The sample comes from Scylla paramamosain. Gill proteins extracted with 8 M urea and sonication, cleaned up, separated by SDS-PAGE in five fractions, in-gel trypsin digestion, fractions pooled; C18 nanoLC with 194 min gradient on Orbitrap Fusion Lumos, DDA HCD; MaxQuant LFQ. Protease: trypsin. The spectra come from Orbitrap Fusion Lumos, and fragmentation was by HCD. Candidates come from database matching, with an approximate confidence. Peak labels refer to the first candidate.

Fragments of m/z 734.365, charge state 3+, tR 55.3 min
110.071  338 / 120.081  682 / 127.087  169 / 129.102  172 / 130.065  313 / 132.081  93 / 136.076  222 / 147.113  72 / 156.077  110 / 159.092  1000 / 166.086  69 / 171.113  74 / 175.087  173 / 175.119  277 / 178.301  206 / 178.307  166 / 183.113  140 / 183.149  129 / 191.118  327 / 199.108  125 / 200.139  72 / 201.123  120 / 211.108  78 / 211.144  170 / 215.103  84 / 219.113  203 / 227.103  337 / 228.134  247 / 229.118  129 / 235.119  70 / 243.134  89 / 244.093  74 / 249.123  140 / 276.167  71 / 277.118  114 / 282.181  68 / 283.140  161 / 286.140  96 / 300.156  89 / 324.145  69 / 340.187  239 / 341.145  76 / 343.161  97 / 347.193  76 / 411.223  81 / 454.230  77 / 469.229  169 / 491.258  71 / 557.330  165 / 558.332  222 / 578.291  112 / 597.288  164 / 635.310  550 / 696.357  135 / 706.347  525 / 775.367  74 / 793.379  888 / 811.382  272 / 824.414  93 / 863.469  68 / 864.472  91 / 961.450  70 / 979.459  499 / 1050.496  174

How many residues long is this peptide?
21 amino acid residues.

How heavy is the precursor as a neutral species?
Computed: 2200.073 Da. Method: (m/z − 1.00728) × 3.

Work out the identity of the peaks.
159.092 Imm-W
171.113 internal AV
175.119 y1
199.108 internal PE-CO
200.139 a2
201.123 internal DL-CO
211.108 b2-NH3
215.103 internal VD
227.103 internal PE
228.134 b2
229.118 internal DL
243.134 internal EL
276.167 y2
286.140 internal AVD
300.156 internal LEG
340.187 internal PEL
341.145 internal NPE
343.161 internal GAVD
454.230 b4
469.229 internal PELE
491.258 y4
578.291 y5
597.288 internal PELEGA
635.310 y6
696.357 b6
706.347 y7
775.367 y8-H2O
793.379 y8
824.414 b8
961.450 y9-H2O
979.459 y9
1050.496 y10

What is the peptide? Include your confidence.
INPELEGAVDLAWSAGSNTTR - secure, 99%